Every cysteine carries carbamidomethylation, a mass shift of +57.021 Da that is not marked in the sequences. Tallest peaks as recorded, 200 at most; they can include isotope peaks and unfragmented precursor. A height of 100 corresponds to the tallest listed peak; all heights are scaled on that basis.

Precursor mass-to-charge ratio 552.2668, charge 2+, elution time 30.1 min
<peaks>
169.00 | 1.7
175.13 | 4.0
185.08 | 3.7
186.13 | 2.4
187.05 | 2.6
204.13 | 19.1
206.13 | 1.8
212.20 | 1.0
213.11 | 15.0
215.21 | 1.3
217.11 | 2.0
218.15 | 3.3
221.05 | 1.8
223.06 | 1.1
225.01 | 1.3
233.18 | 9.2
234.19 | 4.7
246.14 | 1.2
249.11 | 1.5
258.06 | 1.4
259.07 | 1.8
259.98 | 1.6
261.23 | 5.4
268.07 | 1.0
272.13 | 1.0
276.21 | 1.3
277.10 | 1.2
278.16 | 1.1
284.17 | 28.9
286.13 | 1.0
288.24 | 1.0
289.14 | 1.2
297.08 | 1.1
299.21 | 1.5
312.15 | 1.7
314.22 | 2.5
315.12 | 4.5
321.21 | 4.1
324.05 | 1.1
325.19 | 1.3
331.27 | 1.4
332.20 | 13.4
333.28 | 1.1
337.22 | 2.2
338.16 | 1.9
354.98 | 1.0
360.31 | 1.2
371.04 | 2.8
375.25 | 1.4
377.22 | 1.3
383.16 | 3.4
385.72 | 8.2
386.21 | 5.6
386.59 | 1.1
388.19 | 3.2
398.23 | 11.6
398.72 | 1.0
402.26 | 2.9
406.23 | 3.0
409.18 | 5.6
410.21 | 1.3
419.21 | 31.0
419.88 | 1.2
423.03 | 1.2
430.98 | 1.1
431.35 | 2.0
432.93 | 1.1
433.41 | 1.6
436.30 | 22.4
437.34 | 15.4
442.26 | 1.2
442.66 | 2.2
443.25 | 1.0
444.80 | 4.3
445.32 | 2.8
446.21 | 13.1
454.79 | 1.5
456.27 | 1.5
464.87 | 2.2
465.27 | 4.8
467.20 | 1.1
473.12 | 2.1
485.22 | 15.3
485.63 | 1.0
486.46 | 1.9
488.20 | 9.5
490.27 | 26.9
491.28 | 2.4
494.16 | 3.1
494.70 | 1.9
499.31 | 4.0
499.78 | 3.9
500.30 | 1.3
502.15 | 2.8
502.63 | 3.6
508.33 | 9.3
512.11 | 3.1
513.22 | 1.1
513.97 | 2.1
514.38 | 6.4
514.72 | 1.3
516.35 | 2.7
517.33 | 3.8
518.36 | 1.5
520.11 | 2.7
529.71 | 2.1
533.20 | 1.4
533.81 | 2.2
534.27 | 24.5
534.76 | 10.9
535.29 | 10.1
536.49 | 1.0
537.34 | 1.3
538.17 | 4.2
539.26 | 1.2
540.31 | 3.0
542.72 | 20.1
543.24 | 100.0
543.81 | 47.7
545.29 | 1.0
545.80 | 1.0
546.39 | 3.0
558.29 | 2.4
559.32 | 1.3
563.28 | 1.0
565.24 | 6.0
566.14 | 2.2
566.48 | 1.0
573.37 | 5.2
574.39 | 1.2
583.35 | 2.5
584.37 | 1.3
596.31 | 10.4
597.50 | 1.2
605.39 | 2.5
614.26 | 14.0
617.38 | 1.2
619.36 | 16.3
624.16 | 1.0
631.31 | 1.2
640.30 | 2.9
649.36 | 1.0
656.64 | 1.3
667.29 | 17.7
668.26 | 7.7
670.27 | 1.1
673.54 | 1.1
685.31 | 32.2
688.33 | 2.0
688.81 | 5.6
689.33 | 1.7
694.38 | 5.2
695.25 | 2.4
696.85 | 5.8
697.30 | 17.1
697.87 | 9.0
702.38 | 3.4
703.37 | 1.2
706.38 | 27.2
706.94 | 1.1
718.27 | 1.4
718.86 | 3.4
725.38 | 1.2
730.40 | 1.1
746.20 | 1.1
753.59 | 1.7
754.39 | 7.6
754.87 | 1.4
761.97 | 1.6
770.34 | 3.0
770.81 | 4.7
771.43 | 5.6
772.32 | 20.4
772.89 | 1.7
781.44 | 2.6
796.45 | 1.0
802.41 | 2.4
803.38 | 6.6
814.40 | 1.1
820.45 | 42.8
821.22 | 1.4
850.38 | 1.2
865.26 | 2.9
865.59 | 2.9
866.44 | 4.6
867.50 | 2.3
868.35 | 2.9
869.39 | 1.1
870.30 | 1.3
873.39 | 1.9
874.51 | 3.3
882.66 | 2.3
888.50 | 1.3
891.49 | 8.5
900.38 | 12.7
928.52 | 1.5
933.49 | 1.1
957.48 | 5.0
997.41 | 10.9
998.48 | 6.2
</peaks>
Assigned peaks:
204.13,y2 +GK
332.20,y3 +Q
419.21,y4 +S
490.27,y5 +A
619.36,y6 +E
706.38,y7 +S
820.45,y8 +N
891.49,y9 +A
446.21,y9(2+)
213.11,b2 +[Formyl]-AI
284.17,b3 +A
398.23,b4 +N
485.22,b5 +S
614.26,b6 +E
685.31,b7 +A
772.32,b8 +S
900.38,b9 +Q
957.48,b10 +G
314.22,y3-H2O
315.12,y3-NH3
802.41,y8-H2O
803.38,y8-NH3
596.31,b6-H2O
667.29,b7-H2O
754.39,b8-H2O
185.08,a2
543.24,precursor-H2O(2+)
491.28,y5 iso1
597.50,b6-H2O iso1
Putative IDs: {"[Formyl]-AIANSEASQGK": "90%"}
PTMs: formylation on the N-terminus | Monoisotopic mass: 1102.5255 Da | Mass error: -5.8 ppm | Intensity explained: 47% | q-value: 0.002 | From protein: Fructose-bisphosphate aldolase (AB1Y20_009812, A0AB34K5M0) | Location: 365-375 | Taxon: Prymnesium parvum | Measured neutral mass: 1102.519 Da | Order not shown by the fragments: A1-I2

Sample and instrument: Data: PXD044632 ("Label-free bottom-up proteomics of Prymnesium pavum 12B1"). Species of origin: Prymnesium parvum. The sample: strain: 12B1; material: lyophilized cell pellet; extract: tryptic peptides (urea/SDS lysate). enzyme=trypsin. Instrument used: Orbitrap Fusion. Fragmentation used: CID. MS2 resolution: low (0.5 m/z tolerance).